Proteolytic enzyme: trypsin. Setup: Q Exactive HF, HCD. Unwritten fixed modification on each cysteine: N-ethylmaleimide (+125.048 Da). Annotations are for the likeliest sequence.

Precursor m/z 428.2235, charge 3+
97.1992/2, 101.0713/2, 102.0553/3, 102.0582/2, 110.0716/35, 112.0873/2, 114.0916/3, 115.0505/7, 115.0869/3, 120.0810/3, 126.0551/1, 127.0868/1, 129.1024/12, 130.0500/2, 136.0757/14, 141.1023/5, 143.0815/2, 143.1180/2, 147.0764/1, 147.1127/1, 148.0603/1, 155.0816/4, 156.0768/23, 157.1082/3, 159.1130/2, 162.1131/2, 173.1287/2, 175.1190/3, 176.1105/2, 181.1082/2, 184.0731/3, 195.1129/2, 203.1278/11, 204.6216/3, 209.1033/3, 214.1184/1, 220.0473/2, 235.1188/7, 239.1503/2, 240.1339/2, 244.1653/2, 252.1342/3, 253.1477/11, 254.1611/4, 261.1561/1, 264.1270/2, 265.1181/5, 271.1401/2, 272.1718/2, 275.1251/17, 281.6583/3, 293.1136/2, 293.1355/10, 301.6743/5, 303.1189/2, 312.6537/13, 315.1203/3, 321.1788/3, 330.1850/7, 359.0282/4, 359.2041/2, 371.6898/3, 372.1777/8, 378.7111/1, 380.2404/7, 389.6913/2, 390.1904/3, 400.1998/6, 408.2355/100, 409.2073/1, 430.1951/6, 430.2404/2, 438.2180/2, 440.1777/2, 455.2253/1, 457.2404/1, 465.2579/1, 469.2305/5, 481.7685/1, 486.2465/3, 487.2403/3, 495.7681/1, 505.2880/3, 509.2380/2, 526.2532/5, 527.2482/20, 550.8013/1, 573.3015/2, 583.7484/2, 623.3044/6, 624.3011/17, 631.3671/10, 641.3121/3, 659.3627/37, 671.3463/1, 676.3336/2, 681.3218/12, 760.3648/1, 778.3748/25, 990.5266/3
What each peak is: none
Match: none found